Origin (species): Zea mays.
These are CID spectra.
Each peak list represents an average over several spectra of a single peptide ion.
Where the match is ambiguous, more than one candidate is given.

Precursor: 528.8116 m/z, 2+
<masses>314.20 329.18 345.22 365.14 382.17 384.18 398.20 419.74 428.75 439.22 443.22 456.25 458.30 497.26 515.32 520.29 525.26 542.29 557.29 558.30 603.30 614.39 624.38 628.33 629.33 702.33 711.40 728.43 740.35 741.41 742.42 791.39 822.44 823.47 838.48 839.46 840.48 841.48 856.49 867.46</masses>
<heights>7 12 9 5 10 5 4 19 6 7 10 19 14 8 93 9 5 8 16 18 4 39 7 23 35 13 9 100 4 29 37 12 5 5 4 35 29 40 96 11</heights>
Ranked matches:
  SIQNVGLAVR (prob. 0.99)
Theoretical neutral mass: 1055.6087 Da
Order not fixed by the main ion series: S1-I2, A8-R10
Peaks accounted for:
- y(7), 728.43
- y(8), 856.49
- y(5), 515.32
- y(6), 614.39
- y(8)-NH3, 839.46
- y(8)-NH3 M+1, 840.48
- y(4), 458.30
- b(3), 329.18
- b(4), 443.22
- y(3), 345.22
- y(7)-NH3, 711.40
- prec-NH3++, 520.29
- b(5), 542.29
- y(8)++, 428.75
- b(5)-NH3, 525.26